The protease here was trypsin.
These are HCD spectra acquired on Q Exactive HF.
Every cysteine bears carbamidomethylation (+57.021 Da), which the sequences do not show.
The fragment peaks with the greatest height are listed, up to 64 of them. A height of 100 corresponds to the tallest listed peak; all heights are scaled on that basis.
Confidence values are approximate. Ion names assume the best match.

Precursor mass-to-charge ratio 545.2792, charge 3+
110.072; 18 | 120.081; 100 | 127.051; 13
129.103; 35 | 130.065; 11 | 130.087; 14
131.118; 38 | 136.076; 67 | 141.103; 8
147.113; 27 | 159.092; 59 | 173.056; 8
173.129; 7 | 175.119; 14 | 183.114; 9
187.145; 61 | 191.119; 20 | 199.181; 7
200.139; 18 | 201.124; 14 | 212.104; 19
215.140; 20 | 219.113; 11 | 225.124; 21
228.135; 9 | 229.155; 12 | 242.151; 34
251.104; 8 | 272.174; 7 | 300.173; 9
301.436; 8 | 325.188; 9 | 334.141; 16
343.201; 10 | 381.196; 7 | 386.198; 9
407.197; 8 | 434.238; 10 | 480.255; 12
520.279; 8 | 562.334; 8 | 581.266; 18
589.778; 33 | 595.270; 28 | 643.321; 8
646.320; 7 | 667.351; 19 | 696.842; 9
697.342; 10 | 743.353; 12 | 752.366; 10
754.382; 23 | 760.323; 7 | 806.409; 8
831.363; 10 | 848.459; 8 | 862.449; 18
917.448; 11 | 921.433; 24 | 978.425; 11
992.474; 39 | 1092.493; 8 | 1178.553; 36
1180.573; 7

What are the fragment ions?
{"y1": 147.113, "y3": 434.238, "y4": 562.334, "y6": 806.409, "y7": 921.433, "y8": 992.474, "y9": 1178.553, "y9++": 589.778, "y10++": 646.320, "y11++": 696.842, "b2": 242.151, "b3": 343.201, "y1-H2O": 129.103, "y1-NH3": 130.087, "y9-NH3++": 581.266, "y12-NH3++": 752.366, "b2-NH3": 225.124, "b3-H2O": 325.188, "Imm-W": 159.092, "y11++ M+1": 697.342}

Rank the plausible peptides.
LQTIWADEDKTWK 0.99

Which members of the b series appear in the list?
b2 and b3.

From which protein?
Meprin A, alpha (PABA peptide hydrolase), tandem duplicate 1 isoform X1 (mep1a.1, A0AC58I2X8), residues 365 to 377.

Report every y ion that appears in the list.
y1, y3, y4, y6, y7, y8, y9, y10 and y11.